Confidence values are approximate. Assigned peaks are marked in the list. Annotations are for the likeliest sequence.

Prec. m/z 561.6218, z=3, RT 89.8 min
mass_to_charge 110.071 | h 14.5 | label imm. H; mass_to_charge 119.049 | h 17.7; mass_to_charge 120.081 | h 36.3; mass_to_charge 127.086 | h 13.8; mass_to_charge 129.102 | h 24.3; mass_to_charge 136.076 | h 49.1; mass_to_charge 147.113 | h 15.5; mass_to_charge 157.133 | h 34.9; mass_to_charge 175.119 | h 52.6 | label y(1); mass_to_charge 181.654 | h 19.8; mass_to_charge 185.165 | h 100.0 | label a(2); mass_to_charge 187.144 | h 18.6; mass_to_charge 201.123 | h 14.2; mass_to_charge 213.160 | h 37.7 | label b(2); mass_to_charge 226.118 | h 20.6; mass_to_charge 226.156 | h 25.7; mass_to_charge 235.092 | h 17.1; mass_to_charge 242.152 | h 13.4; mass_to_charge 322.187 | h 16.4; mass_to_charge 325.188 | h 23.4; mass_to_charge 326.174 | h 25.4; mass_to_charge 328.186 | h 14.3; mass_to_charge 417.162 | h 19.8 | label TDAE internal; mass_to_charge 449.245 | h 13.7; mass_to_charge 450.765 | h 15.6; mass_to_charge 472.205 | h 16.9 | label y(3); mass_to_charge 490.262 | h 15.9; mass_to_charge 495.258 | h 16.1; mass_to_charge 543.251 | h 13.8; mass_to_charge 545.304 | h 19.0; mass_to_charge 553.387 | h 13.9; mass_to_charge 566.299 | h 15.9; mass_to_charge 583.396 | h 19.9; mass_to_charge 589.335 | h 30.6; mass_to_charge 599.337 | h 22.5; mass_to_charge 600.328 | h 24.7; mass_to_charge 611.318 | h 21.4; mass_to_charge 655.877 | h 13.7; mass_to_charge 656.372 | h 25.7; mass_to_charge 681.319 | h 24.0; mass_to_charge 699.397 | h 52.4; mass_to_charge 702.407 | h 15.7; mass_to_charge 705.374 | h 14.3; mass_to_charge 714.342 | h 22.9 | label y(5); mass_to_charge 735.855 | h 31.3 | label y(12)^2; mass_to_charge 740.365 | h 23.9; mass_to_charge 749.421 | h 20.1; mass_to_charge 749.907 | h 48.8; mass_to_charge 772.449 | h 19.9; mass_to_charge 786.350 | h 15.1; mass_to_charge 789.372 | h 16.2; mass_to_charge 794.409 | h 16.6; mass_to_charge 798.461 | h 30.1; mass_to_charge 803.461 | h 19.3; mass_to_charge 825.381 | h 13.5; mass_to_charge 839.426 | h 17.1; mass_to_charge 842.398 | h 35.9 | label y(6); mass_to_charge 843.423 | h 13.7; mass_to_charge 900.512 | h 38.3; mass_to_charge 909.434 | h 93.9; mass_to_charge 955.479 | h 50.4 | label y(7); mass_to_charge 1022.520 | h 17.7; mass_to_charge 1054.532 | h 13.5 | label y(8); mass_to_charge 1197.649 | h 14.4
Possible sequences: {"LVTDAEVLQEIC[Carbamidomethyl]HR": 0.99}
Formula: C71H119N21O24S
Calculated mass: 1681.8458 Da
Precursor error: -1.3 ppm
Intensity explained: 25%
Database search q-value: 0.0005
Species: Mycobacterium tuberculosis
Residues the ladder does not order: L1-V2, T3-E6, E10-I11, C12-H13
Likely also present: DPLVVAWPAR/2 at m/z 562.32, with b(3) 326.174, y(5) 600.328, y(6) 699.397, y(7) 798.461

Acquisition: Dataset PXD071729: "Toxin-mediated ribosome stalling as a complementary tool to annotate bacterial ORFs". The sample under study is from Mycobacterium tuberculosis H37Rv. Digest: trypsin. Analysis was carried out on Orbitrap Eclipse.